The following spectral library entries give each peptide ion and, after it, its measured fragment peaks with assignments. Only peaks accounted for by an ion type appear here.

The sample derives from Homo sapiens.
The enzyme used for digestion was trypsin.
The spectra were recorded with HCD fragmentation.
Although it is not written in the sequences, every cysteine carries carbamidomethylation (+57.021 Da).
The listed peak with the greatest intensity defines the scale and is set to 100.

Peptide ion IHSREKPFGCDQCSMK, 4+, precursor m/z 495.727
147.113 [59] = y1
223.156 [13] = a2
248.070 [14] = internal-CS
251.150 [59] = b2
278.152 [29] = y2
365.185 [46] = y3
443.213 [26] = b11+++
525.217 [100] = y4
539.244 [14] = b13+++
606.804 [13] = b10++
622.941 [38] = y15+++
636.248 [95] = y5-NH3
653.274 [30] = y5
655.810 [12] = b11-NH3++
664.314 [51] = b11++
728.349 [12] = b12++
728.845 [17] = b12++ isotope
751.284 [18] = y6-NH3
751.424 [32] = b6
768.303 [49] = y6
Posterior probability: 99%